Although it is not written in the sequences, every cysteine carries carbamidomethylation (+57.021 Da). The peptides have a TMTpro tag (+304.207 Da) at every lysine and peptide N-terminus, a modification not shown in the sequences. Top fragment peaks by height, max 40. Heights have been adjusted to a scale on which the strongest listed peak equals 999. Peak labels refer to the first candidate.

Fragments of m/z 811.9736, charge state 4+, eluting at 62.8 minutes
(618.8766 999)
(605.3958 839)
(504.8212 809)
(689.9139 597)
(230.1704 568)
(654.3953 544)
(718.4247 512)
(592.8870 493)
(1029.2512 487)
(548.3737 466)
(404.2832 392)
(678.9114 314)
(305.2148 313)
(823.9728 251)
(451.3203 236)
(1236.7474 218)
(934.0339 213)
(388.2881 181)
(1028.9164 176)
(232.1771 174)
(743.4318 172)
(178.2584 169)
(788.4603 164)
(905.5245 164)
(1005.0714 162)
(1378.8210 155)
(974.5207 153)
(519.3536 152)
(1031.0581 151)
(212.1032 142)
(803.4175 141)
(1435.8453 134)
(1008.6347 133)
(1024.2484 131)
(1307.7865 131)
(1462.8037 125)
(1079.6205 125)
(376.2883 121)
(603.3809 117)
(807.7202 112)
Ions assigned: 451.3203 = y1 +K, 548.3737 = y2 +P, 605.3958 = y3 +G, 519.3536 = y4²⁺ +K, 592.8870 = y5²⁺ +F, 678.9114 = y7²⁺ +GD, 743.4318 = y8²⁺ +E, 905.5245 = y11²⁺ +PNL, 934.0339 = y12²⁺ +G, 1005.0714 = y14²⁺ +AA, 404.2832 = b1 +V, 1008.6347 = b4 +KGD, 504.8212 = b4²⁺, 1236.7474 = b6 +LD, 618.8766 = b6²⁺, 1307.7865 = b7 +A, 654.3953 = b7²⁺, 1378.8210 = b8 +A, 689.9139 = b8²⁺, 1435.8453 = b9 +G, 718.4247 = b9²⁺, 823.9728 = b11²⁺ +PN, 1031.0581 = b15²⁺, 376.2883 = a1, 807.7202 = precursor-NH3⁴⁺, 212.1032 = PN internal, 305.2148 = tag ion
Candidates, best first:
- VKGDLDAAGPNLEGDFKGPK, high
Modifications: only the fixed ones
Calculated mass: 3243.8610 Da
Explained intensity: 77%
Backbone bonds with an ion: 14 of 19

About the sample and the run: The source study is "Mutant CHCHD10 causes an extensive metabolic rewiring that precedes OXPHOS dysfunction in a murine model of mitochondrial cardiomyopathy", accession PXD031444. The sample comes from Mus musculus. Experimental condition: material: heart. Digestion of the proteins employed trypsin. The peptide ions were fragmented by HCD; the mass spectrometer was Orbitrap Fusion Lumos.